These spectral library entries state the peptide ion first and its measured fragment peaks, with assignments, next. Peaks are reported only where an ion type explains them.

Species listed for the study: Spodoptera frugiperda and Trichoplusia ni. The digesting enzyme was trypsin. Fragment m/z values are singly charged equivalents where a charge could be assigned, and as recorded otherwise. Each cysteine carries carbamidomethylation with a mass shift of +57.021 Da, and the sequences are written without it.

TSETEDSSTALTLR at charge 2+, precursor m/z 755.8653
(161.092,14) "a2+";
(171.077,17) "b2-H2O+";
(175.119,8) "y1+";
(189.087,18) "b2+";
(199.071,5) "int. SE-H2O";
(203.103,6) "int. ET-CO";
(213.087,8) "int. ET-H2O";
(217.081,5) "int. SE";
(231.098,10) "int. ET";
(288.203,7) "y2+";
(300.119,26) "b3-H2O+";
(318.129,10) "b3+";
(346.125,4) "int. TED";
(389.250,19) "y3+";
(401.166,9) "b4-H2O+";
(419.178,5) "b4+";
(502.335,13) "y4+";
(530.213,3) "b5-H2O+";
(573.373,15) "y5+";
(674.419,25) "y6+";
(761.452,38) "y7+";
(830.471,3) "y8-H2O+";
(848.483,68) "y8+";
(945.504,7) "y9-H2O+";
(963.512,100) "y9+";
(1074.544,12) "y10-H2O+";
(1092.554,75) "y10+";
(1175.589,5) "y11-H2O+";
(1193.601,82) "y11+";
(1304.637,6) "y12-H2O+";
(1305.623,5) "y12-NH3+";
(1322.640,22) "y12+"
Confidence in the match: firm, 99%

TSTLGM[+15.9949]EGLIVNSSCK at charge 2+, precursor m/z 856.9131
(161.094,4) "a2+";
(171.076,7) "b2-H2O+";
(187.144,21) "int. TL-CO";
(189.086,7) "b2+";
(205.065,6) "int. GM[+15.9949]";
(215.138,7) "int. TL";
(272.124,66) "b3-H2O+";
(290.135,23) "b3+";
(307.145,24) "y2+";
(334.106,6) "int. GM[+15.9949]E";
(385.209,9) "b4-H2O+";
(394.177,23) "y3+";
(413.243,6) "int. EGLI";
(447.189,5) "int. LGM[+15.9949]E";
(481.211,32) "y4+";
(578.226,7) "y5-NH3+";
(595.251,85) "y5+";
(694.320,100) "y6+";
(807.406,81) "y7+";
(920.492,20) "y8+";
(977.510,90) "y9+";
(1106.556,73) "y10+";
(1246.614,78) "y12-CH4SO+";
(1253.590,10) "y11+";
(1310.608,58) "y12+"
Confidence in the match: firm, 99%

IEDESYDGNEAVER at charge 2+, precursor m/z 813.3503
(215.139,26) "a2+";
(243.133,16) "b2+";
(474.267,17) "y4+";
(774.376,66) "y7+";
(889.409,44) "y8+";
(1052.453,52) "y9+";
(1139.494,100) "y10+";
(1268.554,15) "y11+";
(1383.571,81) "y12+"
Confidence in the match: firm, 99%

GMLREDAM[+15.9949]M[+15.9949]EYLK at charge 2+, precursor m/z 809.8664
(129.103,18) "y1-H2O+";
(130.086,11) "y1-NH3+";
(136.076,30) "imm Y";
(147.113,31) "y1+";
(260.196,24) "y2+";
(423.259,16) "y3+";
(460.702,11) "b8++";
(598.745,6) "b10++";
(702.328,30) "b6+";
(773.363,10) "b7+";
(856.404,8) "b8-CH4SO+";
(920.396,18) "b8+";
(1003.432,11) "b9-CH4SO+";
(1132.480,52) "b10-CH4SO+";
(1196.474,22) "b10+";
(1295.547,15) "b11-CH4SO+";
(1359.545,17) "b11+";
(1408.629,18) "b12-CH4SO+";
(1618.729,100) "precursor+"
Confidence in the match: firm, 99%

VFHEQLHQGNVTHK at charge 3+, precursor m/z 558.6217
(120.081,14) "imm F";
(129.102,4) "y1-H2O+";
(130.086,3) "y1-NH3+";
(147.113,6) "y1+";
(219.150,19) "a2+";
(266.159,3) "y2-H2O+";
(267.107,4) "int. HE";
(284.172,11) "y2+";
(384.201,5) "b3+";
(508.255,4) "int. HEQL";
(510.256,4) "b8++";
(637.315,5) "y11-NH3++";
(641.305,4) "b5+";
(645.834,18) "y11++";
(655.348,14) "y6+";
(705.355,5) "y12-H2O++";
(765.405,3) "y7-H2O+";
(766.392,5) "y7-NH3+";
(783.410,6) "y7+";
(920.478,4) "y8+";
(1427.716,100) "y12+";
(1574.783,41) "y13+"
Confidence in the match: firm, 99%